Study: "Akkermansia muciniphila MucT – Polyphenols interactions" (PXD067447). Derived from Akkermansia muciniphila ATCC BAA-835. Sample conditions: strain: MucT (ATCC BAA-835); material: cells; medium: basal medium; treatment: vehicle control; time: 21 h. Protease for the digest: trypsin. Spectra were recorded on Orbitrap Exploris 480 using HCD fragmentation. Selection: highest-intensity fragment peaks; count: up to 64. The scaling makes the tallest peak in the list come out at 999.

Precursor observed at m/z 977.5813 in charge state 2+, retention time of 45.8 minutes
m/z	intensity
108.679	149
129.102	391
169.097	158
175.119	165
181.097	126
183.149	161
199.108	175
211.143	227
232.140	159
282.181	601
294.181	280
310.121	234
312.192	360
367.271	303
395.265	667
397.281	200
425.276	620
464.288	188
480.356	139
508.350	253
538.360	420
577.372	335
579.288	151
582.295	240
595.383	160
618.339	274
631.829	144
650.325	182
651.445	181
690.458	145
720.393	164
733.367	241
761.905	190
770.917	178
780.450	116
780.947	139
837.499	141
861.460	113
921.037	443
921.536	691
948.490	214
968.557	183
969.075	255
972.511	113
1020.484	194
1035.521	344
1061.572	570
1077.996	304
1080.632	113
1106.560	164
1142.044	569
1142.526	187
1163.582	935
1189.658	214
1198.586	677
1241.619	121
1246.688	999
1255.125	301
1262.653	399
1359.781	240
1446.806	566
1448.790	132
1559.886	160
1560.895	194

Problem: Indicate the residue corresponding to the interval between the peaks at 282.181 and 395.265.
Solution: A gap of 113.084 fits leucine or isoleucine (L/I), residue mass 113.084.

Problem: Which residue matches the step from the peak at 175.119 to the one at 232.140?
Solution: It works out to 57.021, which fits glycine (G) (residue mass 57.021).

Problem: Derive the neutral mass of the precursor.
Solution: Subtract 1.00728 from the m/z and multiply the result by 2: 1953.148 Da.

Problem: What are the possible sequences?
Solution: IPALLSIGKGQLLAFAEGR
Probability correct: 0.99

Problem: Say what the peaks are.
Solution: y1 175.119; y2 232.140; y5 579.288; y6 650.325; y10 1061.572; y11 1189.658; y12 1246.688; y13 1359.781; y14 1446.806; y15 1559.886; y15²⁺ 780.450; y18²⁺ 921.037; b2 211.143; b3 282.181; b4 395.265; b5 508.350; b6 595.383; b6-H2O 577.372; b7-H2O 690.458; a2 183.149; a4 367.271; a5 480.356; y15²⁺ iso1 780.947; y18²⁺ iso1 921.536; y15 iso1 1560.895